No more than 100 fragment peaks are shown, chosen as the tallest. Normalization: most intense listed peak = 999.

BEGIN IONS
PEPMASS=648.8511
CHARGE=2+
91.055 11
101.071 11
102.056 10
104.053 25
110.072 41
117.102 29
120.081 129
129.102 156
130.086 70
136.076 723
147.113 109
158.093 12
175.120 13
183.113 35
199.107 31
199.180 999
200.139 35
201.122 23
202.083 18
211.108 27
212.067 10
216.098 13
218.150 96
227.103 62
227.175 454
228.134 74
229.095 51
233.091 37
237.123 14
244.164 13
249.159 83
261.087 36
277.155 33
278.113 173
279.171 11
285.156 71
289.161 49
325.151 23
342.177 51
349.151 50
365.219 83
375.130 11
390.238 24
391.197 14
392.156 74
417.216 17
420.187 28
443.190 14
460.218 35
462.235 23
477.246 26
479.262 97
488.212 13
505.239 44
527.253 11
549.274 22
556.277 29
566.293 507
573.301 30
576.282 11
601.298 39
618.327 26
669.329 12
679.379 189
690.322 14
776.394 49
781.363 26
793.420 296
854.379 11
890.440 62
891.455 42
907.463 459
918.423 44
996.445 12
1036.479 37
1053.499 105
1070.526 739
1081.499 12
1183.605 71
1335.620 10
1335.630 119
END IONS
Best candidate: LLYNNISNFAK (prob. 99%)
Monoisotopic mass: 1295.6874 Da
Error: +0.2 ppm
Bonds covered: 10 of 10
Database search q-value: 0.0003
Protein's organism: Nematostella vectensis
Neutral mass: 1295.688 Da
Fragment matches:
120.081  imm(F)
129.102  y1-H2O
130.086  y1-NH3
136.076  imm(Y)
147.113  y1
199.180  a2
200.139  y2-H2O
201.122  y2-NH3
202.083  int(SN)
218.150  y2
227.175  b2
228.134  int(NI)
229.095  int(NN)
249.159  int(LY-CO)
277.155  int(LY)
278.113  int(YN)
342.177  int(NNI)
349.151  int(SNF)
365.219  y3
390.238  b3
391.197  int(LYN)
392.156  int(YNN)
420.187  int(SNFA)
462.235  y4-NH3
479.262  y4
505.239  int(LYNN)
527.253  y9-NH3^2+
566.293  y5
601.298  b5-NH3
618.327  b5
679.379  y6
776.394  y7-NH3
793.420  y7
890.440  y8-NH3
907.463  y8
1053.499  y9-NH3
1070.526  y9
1183.605  y10

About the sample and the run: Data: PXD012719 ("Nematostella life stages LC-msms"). Sample source (organism): Nematostella vectensis. Digested with trypsin. Spectra were acquired on Q Exactive. Peaks come from MaxQuant's processed lists, in which most multiply charged fragments are given as 1+.